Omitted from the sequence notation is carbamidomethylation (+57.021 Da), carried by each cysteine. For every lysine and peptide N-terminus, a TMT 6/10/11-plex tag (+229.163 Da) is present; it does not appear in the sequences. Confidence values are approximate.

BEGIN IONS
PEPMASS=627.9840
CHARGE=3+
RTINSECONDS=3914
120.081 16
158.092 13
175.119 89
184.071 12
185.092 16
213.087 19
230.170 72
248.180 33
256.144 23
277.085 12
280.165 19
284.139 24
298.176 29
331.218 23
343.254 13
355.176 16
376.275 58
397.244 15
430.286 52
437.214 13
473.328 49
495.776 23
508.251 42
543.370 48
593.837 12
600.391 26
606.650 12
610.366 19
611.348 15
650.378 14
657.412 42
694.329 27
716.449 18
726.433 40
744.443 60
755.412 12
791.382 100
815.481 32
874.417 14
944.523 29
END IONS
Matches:
- TVLGGSAEM[Oxidation]PWAFDR | 99%
PTMs: oxidation on M9 | Molecular formula: C81[13C]4H129N20[15N]O25S | Monoisotopic mass: 1880.9294 Da | Share of listed intensity explained: 70% | Backbone bonds with an ion: 13 of 14 | Protein match: Hemocyanin type 1 (A0A7R6RYX0) | Precursor neutral mass: 1880.930 Da | Termini: one end was not made by the enzyme | Residues whose order the peaks leave open: F13-D14
Fragment annotation: 120.081 -> imm(F), 158.092 -> y1-NH3, 175.119 -> y1, 230.170 -> whole tag, 256.144 -> int PW-CO, 277.085 -> int EM[Oxidation], 284.139 -> int PW, 331.218 -> b1, 355.176 -> int PWA, 430.286 -> b2, 437.214 -> y3, 508.251 -> y4, 543.370 -> b3, 600.391 -> b4, 606.650 -> precursor-CH4SO+++, 657.412 -> b5, 694.329 -> y5, 716.449 -> a6, 726.433 -> b6-H2O, 744.443 -> b6, 791.382 -> y6, 815.481 -> b7, 874.417 -> y7-CH4SO, 944.523 -> b8

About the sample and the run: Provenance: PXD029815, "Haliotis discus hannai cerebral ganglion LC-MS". The sample was prepared from Haliotis discus hannai. Experimental condition: run type: fraction series; material: cerebral ganglion; time of day: 00:00 (group D) and 12:00 (group L) mixed in TMT set. Cleaved with trypsin. Acquisition: HCD on LTQ FT.